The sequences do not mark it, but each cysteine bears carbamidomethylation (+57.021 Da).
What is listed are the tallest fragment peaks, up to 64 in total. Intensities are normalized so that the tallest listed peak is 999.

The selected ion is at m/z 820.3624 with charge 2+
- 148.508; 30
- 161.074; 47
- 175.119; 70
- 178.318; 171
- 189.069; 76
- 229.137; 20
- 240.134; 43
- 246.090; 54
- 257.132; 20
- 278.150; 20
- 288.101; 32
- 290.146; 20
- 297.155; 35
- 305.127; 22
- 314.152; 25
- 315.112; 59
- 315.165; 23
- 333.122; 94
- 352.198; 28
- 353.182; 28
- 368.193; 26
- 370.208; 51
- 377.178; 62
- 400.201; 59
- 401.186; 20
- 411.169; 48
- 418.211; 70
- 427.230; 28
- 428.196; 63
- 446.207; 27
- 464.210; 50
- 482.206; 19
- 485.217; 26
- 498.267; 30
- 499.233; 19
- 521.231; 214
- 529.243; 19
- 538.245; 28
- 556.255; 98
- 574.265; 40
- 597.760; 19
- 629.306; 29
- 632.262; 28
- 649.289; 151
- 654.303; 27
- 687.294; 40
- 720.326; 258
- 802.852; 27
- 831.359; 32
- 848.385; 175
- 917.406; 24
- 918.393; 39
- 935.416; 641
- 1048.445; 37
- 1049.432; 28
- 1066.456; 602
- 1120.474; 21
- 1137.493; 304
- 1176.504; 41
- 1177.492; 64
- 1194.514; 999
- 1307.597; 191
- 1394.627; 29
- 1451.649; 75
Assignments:
| m/z | ion |
|---|---|
| 175.119 | y1 |
| 290.146 | y2 |
| 377.178 | y3 |
| 464.210 | y4 |
| 521.231 | y5 |
| 649.289 | y6 |
| 720.326 | y7 |
| 848.385 | y8 |
| 935.416 | y9 |
| 1066.456 | y10 |
| 1137.493 | y11 |
| 1194.514 | y12 |
| 597.760 | y12++ |
| 1307.597 | y13 |
| 654.303 | y13++ |
| 1394.627 | y14 |
| 1451.649 | y15 |
| 189.069 | b2 |
| 246.090 | b3 |
| 333.122 | b4 |
| 446.207 | b5 |
| 574.265 | b7 |
| 1176.504 | b13 |
| 632.262 | y6-NH3 |
| 831.359 | y8-NH3 |
| 917.406 | y9-H2O |
| 918.393 | y9-NH3 |
| 1048.445 | y10-H2O |
| 1049.432 | y10-NH3 |
| 1120.474 | y11-NH3 |
| 1177.492 | y12-NH3 |
| 315.112 | b4-H2O |
| 428.196 | b5-H2O |
| 485.217 | b6-H2O |
| 556.255 | b7-H2O |
| 687.294 | b8-H2O |
| 161.074 | a2 |
| 305.127 | a4 |
| 418.211 | a5 |
| 315.165 | int GSLG |
Candidate: GMGSLGAMSQAQGSSDR 0.99
Formula: C62H106N22O26S2
Calculated mass: 1638.7090 Da
Precursor error: +0.8 ppm
Explained intensity: 85%
Cleavages seen: 15 of 16
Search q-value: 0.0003
Order taken from the database: G1-M2

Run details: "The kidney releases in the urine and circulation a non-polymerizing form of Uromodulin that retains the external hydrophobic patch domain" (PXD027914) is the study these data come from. Sample details: organism: Homo sapiens; method: Orbitrap Fusion Lumos, trypsin digest, EThcD. The protein sample was treated with trypsin for digestion. Frag. method: HCD.